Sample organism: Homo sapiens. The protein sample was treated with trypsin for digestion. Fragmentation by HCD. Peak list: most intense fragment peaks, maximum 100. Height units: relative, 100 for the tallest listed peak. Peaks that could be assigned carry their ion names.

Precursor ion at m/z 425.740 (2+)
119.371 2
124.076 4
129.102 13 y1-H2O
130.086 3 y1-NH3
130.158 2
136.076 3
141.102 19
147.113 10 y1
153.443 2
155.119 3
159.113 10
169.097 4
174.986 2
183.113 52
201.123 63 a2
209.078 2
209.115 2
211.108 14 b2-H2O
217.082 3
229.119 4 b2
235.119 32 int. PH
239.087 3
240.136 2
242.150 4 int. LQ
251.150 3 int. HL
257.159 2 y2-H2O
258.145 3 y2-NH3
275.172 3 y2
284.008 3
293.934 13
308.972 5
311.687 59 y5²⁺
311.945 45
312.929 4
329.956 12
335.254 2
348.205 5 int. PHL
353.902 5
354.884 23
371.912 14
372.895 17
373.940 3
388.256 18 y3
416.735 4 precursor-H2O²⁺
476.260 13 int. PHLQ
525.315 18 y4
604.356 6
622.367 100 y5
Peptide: [+42.0106]-SVPHLQK
Match confidence: highly likely
Share of listed intensity explained: 58%